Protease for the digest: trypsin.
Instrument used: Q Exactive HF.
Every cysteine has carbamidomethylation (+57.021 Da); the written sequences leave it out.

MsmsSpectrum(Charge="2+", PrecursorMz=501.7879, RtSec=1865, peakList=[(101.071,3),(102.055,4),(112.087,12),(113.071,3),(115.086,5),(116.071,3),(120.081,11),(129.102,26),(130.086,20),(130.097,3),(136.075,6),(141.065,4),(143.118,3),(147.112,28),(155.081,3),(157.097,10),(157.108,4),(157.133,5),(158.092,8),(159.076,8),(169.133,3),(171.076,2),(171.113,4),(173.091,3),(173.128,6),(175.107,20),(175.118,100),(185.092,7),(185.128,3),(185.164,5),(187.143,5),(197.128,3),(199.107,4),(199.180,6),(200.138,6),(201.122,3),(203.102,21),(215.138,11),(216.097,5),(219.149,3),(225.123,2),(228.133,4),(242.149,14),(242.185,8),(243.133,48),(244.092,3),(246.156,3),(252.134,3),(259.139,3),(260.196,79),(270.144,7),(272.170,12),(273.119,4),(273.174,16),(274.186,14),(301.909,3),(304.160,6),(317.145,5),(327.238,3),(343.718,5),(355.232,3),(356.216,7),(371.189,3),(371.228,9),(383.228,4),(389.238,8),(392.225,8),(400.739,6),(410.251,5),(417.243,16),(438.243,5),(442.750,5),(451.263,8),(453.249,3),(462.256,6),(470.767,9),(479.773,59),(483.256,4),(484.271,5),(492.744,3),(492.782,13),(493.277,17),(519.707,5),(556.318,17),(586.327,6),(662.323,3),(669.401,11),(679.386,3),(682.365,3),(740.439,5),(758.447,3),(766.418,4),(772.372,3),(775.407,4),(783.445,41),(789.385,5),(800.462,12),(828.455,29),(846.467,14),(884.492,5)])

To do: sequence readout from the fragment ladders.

The precursor sits at m/z 501.7879 with charge 2+, so the neutral mass is 1001.561 Da.

y-ion series, C-terminus onward, starting at 19.018 (water plus a proton):
y1 175.118: +156.100 = R
y2 304.160: +129.042 = E
y3 417.243: +113.083 = L/I
Going from the last y ion to the whole peptide (MH+): 585.33 = a gap of unknown composition

b series, N-terminal end first, starting from the mass of a proton (1.007):
b2 203.102: +202.095 = possibly A + M, or T + T
b3 317.145: +114.043 = N
b5 586.327: +269.182 = possibly L/I + R
b7 828.455: +242.128 = possibly E + L/I, or K + N
Gap between the last b ion and the whole peptide (MH+, less water): 156.10 = R

From these steps alone: [202.095]N[269.182]LER. L is written for L/I.

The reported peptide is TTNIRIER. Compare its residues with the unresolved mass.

202.095: TT, 202.095 by calculation
269.182: IR, 269.185 by calculation
Whole peptide: calculated 1001.562 Da, measured 1001.561.

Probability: 0.98
Peak identities: imm. E (102.055) | imm. R-NH3 (112.087) | y1-H2O (157.108) | y1-NH3 (158.092) | a2 (175.107) | y1 (175.118) | b2-H2O (185.092) | b2 (203.102) | y2 (304.160) | b3 (317.145) | y5++ (343.718) | y6-NH3++ (392.225) | y6++ (400.739) | y3 (417.243) | y7-NH3++ (442.750) | y7++ (451.263) | prec-H2O++ (492.782) | prec-NH3++ (493.277) | y4-NH3 (556.318) | b5 (586.327) | y5-NH3 (669.401) | y6-NH3 (783.445) | a7 (800.462) | b7 (828.455) | y7-NH3 (884.492)